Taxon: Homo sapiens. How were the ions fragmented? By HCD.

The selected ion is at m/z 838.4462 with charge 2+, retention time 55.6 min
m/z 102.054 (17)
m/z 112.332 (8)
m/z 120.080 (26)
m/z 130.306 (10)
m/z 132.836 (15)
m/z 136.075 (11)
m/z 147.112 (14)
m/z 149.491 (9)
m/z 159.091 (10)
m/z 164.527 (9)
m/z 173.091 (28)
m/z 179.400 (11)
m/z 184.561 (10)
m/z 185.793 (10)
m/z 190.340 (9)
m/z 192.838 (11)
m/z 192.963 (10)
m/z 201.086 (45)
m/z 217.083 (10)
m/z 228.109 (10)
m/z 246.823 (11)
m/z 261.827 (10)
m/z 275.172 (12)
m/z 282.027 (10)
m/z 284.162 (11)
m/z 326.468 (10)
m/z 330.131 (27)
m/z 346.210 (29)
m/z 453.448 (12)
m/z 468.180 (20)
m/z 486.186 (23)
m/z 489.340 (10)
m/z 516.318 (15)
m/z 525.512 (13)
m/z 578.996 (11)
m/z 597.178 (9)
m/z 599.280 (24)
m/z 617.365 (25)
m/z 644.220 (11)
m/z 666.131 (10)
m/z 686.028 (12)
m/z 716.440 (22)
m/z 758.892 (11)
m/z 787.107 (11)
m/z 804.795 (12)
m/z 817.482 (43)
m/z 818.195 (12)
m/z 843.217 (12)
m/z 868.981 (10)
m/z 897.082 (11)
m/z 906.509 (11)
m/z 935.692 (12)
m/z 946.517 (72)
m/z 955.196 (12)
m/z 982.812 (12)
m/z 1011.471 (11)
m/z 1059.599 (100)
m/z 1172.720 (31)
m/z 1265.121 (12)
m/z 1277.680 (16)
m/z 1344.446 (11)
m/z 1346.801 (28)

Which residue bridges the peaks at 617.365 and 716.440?
For a gap of 99.075, the match is valine (V), with residue mass 99.068.

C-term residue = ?
It is lysine (K).

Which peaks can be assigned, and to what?
| m/z | ion |
|---|---|
| 147.112 | y1 |
| 275.172 | y3 |
| 346.210 | y4 |
| 516.318 | y6 |
| 617.365 | y7 |
| 716.440 | y8 |
| 817.482 | y9 |
| 946.517 | y10 |
| 1059.599 | y11 |
| 201.086 | b2 |
| 330.131 | b3 |
| 486.186 | b5-H2O |
| 173.091 | a2 |
| 217.083 | internal ES |
| 102.054 | immonium E |

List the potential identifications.
AEESSILETVTAVAAGK [90%]

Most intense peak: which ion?
The peak at m/z 1059.599 belongs to y11, i.e. the last 11 residues (LETVTAVAAGK), charge 1+.

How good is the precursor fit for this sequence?
Using the theoretical m/z of 838.4411, one obtains an error of +6.1 ppm.